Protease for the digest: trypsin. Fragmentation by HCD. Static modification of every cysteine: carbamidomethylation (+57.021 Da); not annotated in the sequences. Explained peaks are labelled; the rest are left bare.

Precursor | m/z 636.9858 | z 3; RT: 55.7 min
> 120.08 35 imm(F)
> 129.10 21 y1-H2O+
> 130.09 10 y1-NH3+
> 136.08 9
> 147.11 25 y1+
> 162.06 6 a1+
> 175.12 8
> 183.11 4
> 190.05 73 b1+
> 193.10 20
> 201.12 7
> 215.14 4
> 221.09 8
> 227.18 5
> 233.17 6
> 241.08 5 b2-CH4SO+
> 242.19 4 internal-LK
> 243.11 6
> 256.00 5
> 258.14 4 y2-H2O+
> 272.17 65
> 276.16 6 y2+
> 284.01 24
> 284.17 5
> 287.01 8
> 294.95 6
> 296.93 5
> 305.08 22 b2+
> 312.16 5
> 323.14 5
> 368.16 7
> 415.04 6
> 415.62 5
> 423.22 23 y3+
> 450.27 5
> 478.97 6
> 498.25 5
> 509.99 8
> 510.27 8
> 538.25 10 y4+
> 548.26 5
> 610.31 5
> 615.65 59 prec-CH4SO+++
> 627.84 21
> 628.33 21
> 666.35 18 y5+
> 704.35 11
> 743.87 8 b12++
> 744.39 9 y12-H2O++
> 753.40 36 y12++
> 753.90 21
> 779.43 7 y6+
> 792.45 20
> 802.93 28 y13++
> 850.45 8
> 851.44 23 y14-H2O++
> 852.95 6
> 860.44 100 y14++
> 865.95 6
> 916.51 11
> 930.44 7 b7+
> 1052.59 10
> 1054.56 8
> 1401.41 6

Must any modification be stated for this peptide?
Yes, namely acetylation on the N-terminus and oxidation on M1.

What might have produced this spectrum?
[Acetyl]-M[Oxidation]DVERLQEALKDFEK
Estimated confidence: 99%
Other possibilities: nothing close

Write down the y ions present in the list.
y1, y2, y3, y4, y5, y6, y12, y13 and y14.

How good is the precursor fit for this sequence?
Against the calculated m/z of 636.9839, the error is +3.0 ppm.

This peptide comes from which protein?
Serine/threonine-protein phosphatase 4 regulatory subunit 2 (PPP4R2, Q9NY27), residues 1 to 15.